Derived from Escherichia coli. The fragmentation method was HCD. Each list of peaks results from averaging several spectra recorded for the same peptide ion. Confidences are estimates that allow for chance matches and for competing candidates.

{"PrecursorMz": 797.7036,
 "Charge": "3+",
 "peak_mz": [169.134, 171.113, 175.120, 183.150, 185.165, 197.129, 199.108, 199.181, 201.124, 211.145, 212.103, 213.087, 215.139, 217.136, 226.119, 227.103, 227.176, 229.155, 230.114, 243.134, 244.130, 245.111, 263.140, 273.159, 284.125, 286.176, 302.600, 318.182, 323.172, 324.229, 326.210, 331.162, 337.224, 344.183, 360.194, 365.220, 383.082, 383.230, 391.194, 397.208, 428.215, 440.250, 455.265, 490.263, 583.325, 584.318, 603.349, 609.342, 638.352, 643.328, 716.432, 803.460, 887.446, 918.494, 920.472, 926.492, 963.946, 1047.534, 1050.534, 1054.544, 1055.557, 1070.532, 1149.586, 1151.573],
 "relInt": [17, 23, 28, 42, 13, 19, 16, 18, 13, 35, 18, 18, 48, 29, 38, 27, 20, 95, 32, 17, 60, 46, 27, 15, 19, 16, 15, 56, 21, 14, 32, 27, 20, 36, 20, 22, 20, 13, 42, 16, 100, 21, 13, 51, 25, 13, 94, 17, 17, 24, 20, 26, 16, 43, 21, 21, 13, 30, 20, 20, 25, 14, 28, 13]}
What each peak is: 175.120 -> y1; 391.194 -> y3; 490.263 -> y4; 603.349 -> y5; 716.432 -> y6; 803.460 -> y7; 918.494 -> y8; 1047.534 -> y9; 963.946 -> y16++; 171.113 -> b2; 318.182 -> b3
Putative peptide: VAFM[Oxidation]PWN[Deamidated]GYNFEDSILVSER, medium; alternatively VAFM[Oxidation]PWNGYN[Deamidated]FEDSILVSER, very low
Protein's organism: Escherichia coli